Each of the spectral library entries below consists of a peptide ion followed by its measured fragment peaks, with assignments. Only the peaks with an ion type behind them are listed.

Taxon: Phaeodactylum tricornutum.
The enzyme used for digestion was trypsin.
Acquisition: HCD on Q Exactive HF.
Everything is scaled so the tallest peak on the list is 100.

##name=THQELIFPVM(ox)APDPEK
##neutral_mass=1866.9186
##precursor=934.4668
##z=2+
"MZ","INTENSITY","assignment"
"239.11","100","b2+"
"373.21","69","y3+"
"585.29","45","y5+"
"496.21","29","b4+"
"609.30","29","b5+"
"227.10","23","int. PE"
"367.17","20","b3+"
"999.48","20","y9+"
"869.45","17","b7+"
"722.38","15","b6+"
"211.12","11","a2+"
Confidence: 0.99

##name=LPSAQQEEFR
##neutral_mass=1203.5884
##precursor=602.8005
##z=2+
"MZ","INTENSITY","assignment"
"175.12","100","y1+"
"994.46","98","y8+"
"120.08","64","imm F"
"907.42","41","y7+"
"322.19","38","y2+"
"183.15","30","a2+"
"101.07","30","imm Q"
"580.27","28","y4+"
"708.33","27","y5+"
"102.06","27","imm E"
"836.38","25","y6+"
"158.09","24","y1-NH3+"
"546.26","21","y9++"
"211.14","20","b2+"
"1091.50","19","y9+"
Confidence: 0.99

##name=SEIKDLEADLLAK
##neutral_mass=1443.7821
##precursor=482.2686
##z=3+
"MZ","INTENSITY","assignment"
"129.10","100","y1-H2O+"
"189.09","45","a2+"
"130.09","43","y1-NH3+"
"147.11","40","y1+"
"218.15","32","y2+"
"331.24","23","y3+"
"217.08","23","b2+"
"102.06","17","imm E"
"630.38","16","y6+"
"300.15","16","int. ADL"
"201.12","14","y2-NH3+"
"444.32","14","y4+"
"357.21","13","int. IKD"
"573.29","11","b5+"
"559.34","5","y5+"
Confidence: 0.99